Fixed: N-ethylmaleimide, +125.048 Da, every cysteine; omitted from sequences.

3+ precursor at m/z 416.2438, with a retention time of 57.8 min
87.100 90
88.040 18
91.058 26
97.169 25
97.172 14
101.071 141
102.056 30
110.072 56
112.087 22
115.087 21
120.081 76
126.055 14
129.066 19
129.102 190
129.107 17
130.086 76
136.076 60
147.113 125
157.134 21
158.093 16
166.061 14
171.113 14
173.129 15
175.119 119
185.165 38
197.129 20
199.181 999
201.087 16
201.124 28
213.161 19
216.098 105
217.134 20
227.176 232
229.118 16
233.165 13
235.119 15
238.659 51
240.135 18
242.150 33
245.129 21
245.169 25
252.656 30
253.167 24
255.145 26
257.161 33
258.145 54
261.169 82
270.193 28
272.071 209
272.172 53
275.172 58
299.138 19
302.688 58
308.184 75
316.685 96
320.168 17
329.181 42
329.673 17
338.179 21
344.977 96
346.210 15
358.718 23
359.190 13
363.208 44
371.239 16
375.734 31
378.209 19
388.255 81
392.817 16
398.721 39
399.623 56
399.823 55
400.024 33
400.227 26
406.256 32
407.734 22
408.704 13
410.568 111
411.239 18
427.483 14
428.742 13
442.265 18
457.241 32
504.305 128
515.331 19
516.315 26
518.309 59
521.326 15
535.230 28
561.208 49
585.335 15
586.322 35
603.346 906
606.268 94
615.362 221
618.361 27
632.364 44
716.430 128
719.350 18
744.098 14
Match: IRPHQPFVPR
P(correct): 99%
Chemical formula: C58H91N19O12 | Calculated mass: 1245.7095 Da | Mass error: +0.1 ppm | Backbone bonds with an ion: 7 of 9 | Observed mass: 1245.710 Da
Matched peaks: {"101.07": "imm. Q", "110.07": "imm. H", "112.09": "imm. R-NH3", "120.08": "imm. F", "158.09": "y1-NH3", "175.12": "y1", "252.66": "b4^2", "253.17": "b2-NH3", "255.15": "y2-NH3", "270.19": "b2", "272.17": "y2", "308.18": "y5^2", "316.69": "b5^2", "371.24": "y3", "410.57": "precursor-NH3^3", "504.31": "b4", "518.31": "y4", "615.36": "y5", "632.36": "b5"}
Another precursor seems to contribute: LISQLQK (2+), giving y1 147.11, b2 227.18, y2 275.17, y3 388.26, b4 442.27, y4 516.32, y5 603.35, y6 716.43

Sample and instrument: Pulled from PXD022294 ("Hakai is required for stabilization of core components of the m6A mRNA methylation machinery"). The analysed material came from Drosophila melanogaster. Conditions of this sample: strain: S2R+; material: cells; genotype: control knockdown (lacZ dsRNA). Proteins were cut into peptides with trypsin. Precursors were fragmented using HCD; instrument: Q Exactive Plus.